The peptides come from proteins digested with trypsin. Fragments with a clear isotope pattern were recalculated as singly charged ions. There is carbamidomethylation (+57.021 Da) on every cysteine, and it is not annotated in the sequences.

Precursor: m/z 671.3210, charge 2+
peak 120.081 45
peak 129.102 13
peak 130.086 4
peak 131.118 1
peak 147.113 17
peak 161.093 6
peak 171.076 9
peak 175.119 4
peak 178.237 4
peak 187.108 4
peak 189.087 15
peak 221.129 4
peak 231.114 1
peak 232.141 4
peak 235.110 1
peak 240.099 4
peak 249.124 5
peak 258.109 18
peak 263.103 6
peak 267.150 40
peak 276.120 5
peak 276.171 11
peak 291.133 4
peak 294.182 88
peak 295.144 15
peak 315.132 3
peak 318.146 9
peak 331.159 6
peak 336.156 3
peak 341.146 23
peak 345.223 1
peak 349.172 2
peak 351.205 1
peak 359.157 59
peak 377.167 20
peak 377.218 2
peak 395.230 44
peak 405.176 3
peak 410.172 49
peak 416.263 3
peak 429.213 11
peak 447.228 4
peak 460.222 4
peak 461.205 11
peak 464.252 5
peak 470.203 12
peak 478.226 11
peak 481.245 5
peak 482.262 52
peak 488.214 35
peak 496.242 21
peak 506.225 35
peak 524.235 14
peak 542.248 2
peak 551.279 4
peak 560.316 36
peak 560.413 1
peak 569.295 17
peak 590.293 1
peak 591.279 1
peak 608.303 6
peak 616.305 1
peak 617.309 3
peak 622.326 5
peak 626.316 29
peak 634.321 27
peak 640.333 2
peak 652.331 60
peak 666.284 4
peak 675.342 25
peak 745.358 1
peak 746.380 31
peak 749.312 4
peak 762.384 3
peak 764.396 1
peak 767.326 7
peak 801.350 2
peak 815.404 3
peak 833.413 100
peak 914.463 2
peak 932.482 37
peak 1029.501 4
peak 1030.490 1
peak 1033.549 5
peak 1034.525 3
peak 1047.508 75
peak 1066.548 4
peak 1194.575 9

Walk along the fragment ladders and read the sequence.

Neutral precursor mass: 1340.627 Da, from m/z 671.3210 at charge 2+.

Series: y; read from: C-terminus; start: water plus a proton (19.018):
y1 175.119: +156.101 = R
y2 232.141: +57.022 = G
y3 345.223: +113.082 = L/I
y4 416.263: +71.040 = A
y6 560.316: +144.053 = a gap that could be G + S
y7 675.342: +115.026 = D
y8 746.380: +71.038 = A
y9 833.413: +87.033 = S
y10 932.482: +99.069 = V
y11 1047.508: +115.026 = D
y12 1194.575: +147.067 = F
The gap from the last y ion to the whole peptide (MH+) is 147.06, which corresponds to F

The b ions, taken from the N-terminus, build up from a proton (1.007):
b2 295.144: +294.137 = possibly F + F
b3 410.172: +115.028 = D

Result: FFDVSAD[gap 144.053]ALGR, incomplete where a mass is shown. Leu and Ile weigh the same, so both are written L.

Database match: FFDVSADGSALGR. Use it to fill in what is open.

GS accounts for the 144.053 gap (calc. 144.053).
Its calculated mass is 1340.636 Da, and the precursor gives 1340.627.

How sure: fairly high, 90%
Matched peaks: 120.081 is imm(F) | 175.119 is y1 | 232.141 is y2 | 267.150 is a2 | 295.144 is b2 | 345.223 is y3 | 410.172 is b3 | 416.263 is y4 | 560.316 is y6 | 675.342 is y7 | 746.380 is y8 | 815.404 is y9-H2O | 833.413 is y9 | 914.463 is y10-H2O | 932.482 is y10 | 1029.501 is y11-H2O | 1030.490 is y11-NH3 | 1047.508 is y11 | 1194.575 is y12